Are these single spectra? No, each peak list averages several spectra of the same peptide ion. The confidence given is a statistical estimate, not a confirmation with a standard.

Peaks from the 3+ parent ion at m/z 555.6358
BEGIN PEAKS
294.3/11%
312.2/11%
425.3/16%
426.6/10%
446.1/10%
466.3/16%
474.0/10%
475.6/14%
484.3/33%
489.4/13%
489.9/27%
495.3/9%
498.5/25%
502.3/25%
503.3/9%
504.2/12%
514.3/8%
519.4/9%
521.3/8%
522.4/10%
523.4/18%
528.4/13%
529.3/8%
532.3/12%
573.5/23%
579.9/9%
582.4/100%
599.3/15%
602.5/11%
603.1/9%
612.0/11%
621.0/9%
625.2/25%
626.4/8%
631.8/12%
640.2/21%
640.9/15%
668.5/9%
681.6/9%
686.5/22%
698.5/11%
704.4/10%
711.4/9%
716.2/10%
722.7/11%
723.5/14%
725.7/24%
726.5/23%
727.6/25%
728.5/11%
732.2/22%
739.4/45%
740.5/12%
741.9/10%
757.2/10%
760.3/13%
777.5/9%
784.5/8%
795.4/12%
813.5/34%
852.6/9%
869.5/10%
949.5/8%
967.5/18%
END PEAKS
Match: TTSIVPVDLNSLMFK
Certainty: 99%
Molecular formula: C75H125N17O23S
Theoretical neutral mass: 1663.8855 Da
Intensity explained: 42%
Protein match: Periplasmic trehalase (treA, P13482)
Fragment matches: 582.4 (y10^2) | 739.4 (y6) | 813.5 (b8) | 484.3 (y8^2) | 502.3 (b5) | 625.2 (y5) | 686.5 (b13^2) | 732.2 (y13^2) | 967.5 (y8) | 425.3 (y3) | 599.3 (b6) | 740.5 (y6 13C) | 631.8 (y11^2) | 294.3 (y2) | 698.5 (b7) | 621.0 (b12^2) | 852.6 (y7) | 503.3 (b5 13C)

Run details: The origin of the sample is Escherichia coli. Fragmentation was carried out by CID. Expect fragment mass errors of up to 0.5 m/z.